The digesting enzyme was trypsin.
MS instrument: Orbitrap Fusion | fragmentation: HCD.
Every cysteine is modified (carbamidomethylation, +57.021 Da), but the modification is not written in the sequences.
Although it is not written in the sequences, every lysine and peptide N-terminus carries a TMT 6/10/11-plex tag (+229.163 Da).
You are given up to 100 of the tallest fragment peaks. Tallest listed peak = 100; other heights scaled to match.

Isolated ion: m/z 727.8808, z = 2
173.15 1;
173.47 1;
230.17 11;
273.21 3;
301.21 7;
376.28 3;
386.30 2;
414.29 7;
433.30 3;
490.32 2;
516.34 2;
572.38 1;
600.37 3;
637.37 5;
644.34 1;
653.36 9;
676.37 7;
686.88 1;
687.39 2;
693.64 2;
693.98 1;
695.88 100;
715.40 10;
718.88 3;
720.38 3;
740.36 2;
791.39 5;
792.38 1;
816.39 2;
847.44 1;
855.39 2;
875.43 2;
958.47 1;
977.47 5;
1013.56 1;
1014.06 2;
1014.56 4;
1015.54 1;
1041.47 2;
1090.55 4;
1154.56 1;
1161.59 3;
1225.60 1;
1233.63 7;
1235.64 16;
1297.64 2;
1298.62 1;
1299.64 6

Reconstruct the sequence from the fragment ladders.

The precursor's neutral mass is 1453.747 Da, given m/z 727.8808 and charge 2+.

y series, reading in from the C-terminus, initial value water plus a proton (19.018):
y1 376.28: +357.26 = K(+229.16)
y2 433.30: +57.02 = G
y4 740.36: +307.06 = tentatively C(+57.02) + M(+15.99), order unknown
y5 855.39: +115.03 = D
y6 1041.47: +186.08 = W
y7 1154.56: +113.09 = L/I
From the last y ion up to MH+: 300.19 = A with the terminal +229.16

Starting from a proton (1.007), the b series reads from the N-terminus:
b1 301.21: +300.20 = A with the terminal +229.16
b2 414.29: +113.08 = L/I
b3 600.37: +186.08 = W
b4 715.40: +115.03 = D
b5 875.43: +160.03 = C(+57.02)
Subtract the last b ion from the whole peptide (MH+, less water): 561.31 = an unresolved gap

Joining the ladders at b 875.43 and y 433.30: 147.03 = M(+15.99)

The sequence assigned to this spectrum is ALWDCM[Oxidation]GK, and its computed mass is 1453.746 Da. Telling L from I takes more than these masses.

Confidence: confident
Labelled peaks: 230.17 is whole tag | 273.21 is a1 | 301.21 is b1 | 376.28 is y1 | 386.30 is a2 | 414.29 is b2 | 433.30 is y2 | 572.38 is a3 | 600.37 is b3 | 676.37 is y4-CH4SO | 695.88 is parent-CH4SO²⁺ | 715.40 is b4 | 718.88 is parent-H2O²⁺ | 740.36 is y4 | 791.39 is y5-CH4SO | 847.44 is a5 | 855.39 is y5 | 875.43 is b5 | 958.47 is b6-CH4SO | 977.47 is y6-CH4SO | 1041.47 is y6 | 1090.55 is y7-CH4SO | 1154.56 is y7